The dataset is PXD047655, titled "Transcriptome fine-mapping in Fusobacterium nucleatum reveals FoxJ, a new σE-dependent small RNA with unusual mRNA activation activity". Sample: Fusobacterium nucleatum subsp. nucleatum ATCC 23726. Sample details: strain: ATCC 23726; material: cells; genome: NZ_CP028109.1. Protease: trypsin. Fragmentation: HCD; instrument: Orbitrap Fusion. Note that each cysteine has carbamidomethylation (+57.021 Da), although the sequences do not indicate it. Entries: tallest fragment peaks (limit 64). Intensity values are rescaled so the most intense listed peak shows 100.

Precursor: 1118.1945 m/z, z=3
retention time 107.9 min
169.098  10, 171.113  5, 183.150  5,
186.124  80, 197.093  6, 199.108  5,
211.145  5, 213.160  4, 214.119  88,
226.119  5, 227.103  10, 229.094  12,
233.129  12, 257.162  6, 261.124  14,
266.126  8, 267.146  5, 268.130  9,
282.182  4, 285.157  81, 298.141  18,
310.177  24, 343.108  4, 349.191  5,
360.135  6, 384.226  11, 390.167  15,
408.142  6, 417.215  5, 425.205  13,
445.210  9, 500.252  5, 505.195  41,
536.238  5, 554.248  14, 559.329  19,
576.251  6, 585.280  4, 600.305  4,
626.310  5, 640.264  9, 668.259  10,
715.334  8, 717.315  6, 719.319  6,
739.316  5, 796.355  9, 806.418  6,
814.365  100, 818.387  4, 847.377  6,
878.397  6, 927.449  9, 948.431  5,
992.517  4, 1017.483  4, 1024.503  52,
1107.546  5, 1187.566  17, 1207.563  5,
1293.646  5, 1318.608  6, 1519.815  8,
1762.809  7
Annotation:
y2: 310.177
y3: 425.205
y4: 554.248
y5: 717.315
y6: 814.365
y7: 927.449
y8: 1024.503
y9: 1187.566
y10: 1318.608
y14: 1762.809
b2: 214.119
b3: 285.157
b4: 384.226
y4-H2O: 536.238
y6-H2O: 796.355
y9-H2O++: 585.280
b2-NH3: 197.093
b3-H2O: 267.146
b3-NH3: 268.130
a2: 186.124
a3: 257.162
VA internal: 171.113
PL-CO internal: 183.150
PE-CO internal: 199.108
PL internal: 211.145
PE internal: 227.103
YP-CO internal: 233.129
YP internal: 261.124
HQ internal: 266.126
PEA internal: 298.141
PYE internal: 390.167
YED internal: 408.142
PEAF internal: 445.210
PYED internal: 505.195
PEAFM internal: 576.251
PLPYE internal: 600.305
PYEDY internal: 668.259
PLPYED internal: 715.334
PEAFMY internal: 739.316
Match: NVAVFDTAFHQTMKPEAFMYPLPYEDYK [very likely, 90%]
Modified residues: none; Calculated monoisotopic mass: 3351.5621 Da; Error: -0.1 ppm; Explained intensity: 82%; Bond coverage: 13 of 27; Source protein: Acetate kinase (ackA, Q8RED7); Position in protein: 144-171; Observed mass: 3351.562 Da; Stretches of unproven order: N1-V2, F5-K14, P15-F18, Y27-K28